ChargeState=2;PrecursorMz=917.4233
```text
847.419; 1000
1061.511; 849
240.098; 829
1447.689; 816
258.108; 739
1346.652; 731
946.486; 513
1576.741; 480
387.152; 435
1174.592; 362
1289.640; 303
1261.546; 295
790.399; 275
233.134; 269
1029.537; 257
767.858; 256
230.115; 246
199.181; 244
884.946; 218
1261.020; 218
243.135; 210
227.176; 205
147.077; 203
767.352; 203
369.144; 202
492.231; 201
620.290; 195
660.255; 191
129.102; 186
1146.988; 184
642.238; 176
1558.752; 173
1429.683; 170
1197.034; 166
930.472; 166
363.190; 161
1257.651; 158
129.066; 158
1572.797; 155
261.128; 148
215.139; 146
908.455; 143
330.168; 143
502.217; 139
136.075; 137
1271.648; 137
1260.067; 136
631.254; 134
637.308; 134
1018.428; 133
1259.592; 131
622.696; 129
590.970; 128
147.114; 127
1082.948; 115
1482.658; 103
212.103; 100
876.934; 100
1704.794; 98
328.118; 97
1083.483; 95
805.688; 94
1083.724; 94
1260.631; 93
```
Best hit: (ac)-SQETGDLDVGGLQETDK (confidence 99%)
Elemental formula: C74H120N20O34
Theoretical neutral mass: 1832.8276 Da
Precursor error: +2.4 ppm
Bonds covered: 14 of 16
From protein: Fibulin-1 (FBLN1, P23142)
Position in protein: 147-163
Residues the ladder does not order: G11-L12, T15-D16
Annotation:
129.10 → y1-18
147.11 → y1
230.12 → a2
240.10 → b2-18
258.11 → b2
363.19 → y3
369.14 → b3-18
387.15 → b3
492.23 → y4
620.29 → y5
642.24 → b6-18
660.26 → b6
790.40 → y7
847.42 → y8
946.49 → y9
1061.51 → y10
1174.59 → y11
1289.64 → y12
1346.65 → y13
1429.68 → y14-18
1447.69 → y14
1558.75 → y15-18
1576.74 → y15
1704.79 → y16

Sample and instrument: Species: Homo sapiens. Enzyme used for proteolysis: trypsin. Spectra were acquired by HCD fragmentation.